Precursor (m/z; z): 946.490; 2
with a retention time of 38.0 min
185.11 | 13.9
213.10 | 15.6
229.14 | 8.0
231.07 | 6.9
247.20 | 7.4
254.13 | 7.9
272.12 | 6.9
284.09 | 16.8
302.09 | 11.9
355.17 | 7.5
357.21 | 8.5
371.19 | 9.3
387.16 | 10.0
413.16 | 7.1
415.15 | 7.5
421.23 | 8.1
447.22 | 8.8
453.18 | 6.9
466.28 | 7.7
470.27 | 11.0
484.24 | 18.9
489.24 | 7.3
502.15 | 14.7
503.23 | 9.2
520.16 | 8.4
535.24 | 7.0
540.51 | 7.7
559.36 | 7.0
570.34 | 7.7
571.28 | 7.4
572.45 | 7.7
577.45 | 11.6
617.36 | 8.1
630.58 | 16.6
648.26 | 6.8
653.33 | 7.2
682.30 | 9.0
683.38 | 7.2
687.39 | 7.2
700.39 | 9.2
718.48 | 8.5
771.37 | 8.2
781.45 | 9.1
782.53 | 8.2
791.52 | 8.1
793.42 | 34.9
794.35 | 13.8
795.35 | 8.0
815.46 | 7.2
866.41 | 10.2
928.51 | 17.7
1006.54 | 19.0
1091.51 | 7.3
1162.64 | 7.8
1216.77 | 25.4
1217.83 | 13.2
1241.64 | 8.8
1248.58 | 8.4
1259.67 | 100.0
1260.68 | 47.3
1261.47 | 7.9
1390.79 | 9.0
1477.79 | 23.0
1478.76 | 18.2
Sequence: ETAISMPGVSQTISTLEK (very high)
Theoretical neutral mass: 1890.9608 Da
Backbone bonds with an ion: 9 of 17
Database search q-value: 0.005
Fragment annotation: 213.10 [b2-18], 231.07 [b2], 284.09 [b3-18], 302.09 [b3], 371.19 [y3-18], 387.16 [a4], 415.15 [b4], 484.24 [b5-18], 502.15 [b5], 559.36 [y5-18], 577.45 [y5], 630.58 [y12^2+], 791.52 [y7], 1006.54 [y9], 1162.64 [y11], 1241.64 [y12-18], 1259.67 [y12], 1260.68 [y12 13C], 1390.79 [y13], 1477.79 [y14], 1478.76 [y14 13C]

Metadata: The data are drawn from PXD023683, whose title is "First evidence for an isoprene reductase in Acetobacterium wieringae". Experimental condition: organism: enrichment culture (Acetobacterium wieringae and Comamonas sp.); material: cells; medium: H2/bicarbonate minimal medium; treatment: isoprene; time: 10 days. Enzyme: trypsin. Note that the data were acquired on Orbitrap Fusion Lumos with HCD fragmentation. Fragment tolerance: 0.5 m/z.